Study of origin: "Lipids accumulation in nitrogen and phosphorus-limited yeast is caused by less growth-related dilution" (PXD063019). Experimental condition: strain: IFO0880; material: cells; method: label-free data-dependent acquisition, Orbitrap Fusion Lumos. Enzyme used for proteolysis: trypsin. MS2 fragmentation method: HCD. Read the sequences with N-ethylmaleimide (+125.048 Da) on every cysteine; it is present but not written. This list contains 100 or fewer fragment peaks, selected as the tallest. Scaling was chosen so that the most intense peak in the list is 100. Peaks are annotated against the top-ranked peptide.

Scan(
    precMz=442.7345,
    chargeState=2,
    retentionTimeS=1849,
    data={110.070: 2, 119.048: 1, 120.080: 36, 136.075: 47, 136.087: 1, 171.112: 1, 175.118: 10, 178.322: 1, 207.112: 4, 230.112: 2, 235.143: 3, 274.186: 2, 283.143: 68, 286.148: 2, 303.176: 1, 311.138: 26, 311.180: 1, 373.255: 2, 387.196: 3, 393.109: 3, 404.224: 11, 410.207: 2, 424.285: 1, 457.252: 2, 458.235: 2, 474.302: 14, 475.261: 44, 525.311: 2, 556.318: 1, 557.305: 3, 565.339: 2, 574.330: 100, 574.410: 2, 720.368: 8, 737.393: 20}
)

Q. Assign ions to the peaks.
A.
- y1 +R, 175.118
- y2 +Q, 303.176
- y3 +T, 404.224
- y4 +A, 475.261
- y5 +V, 574.330
- y6 +Y, 737.393
- b2 +FY, 311.138
- b3 +V, 410.207
- y2-NH3, 286.148
- y3-NH3, 387.196
- y4-H2O, 457.252
- y4-NH3, 458.235
- y5-H2O, 556.318
- y5-NH3, 557.305
- y6-NH3, 720.368
- a2, 283.143
- int. VA, 171.112
- int. TQ, 230.112
- Imm-F, 120.080
- Imm-Y, 136.075

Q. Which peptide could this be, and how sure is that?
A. FYVATQR (99%)

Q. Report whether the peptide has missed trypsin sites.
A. None were missed.

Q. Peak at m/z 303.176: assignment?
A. The annotation at m/z 303.176 is y2, which stands for the last 2 residues (QR), charge 1+.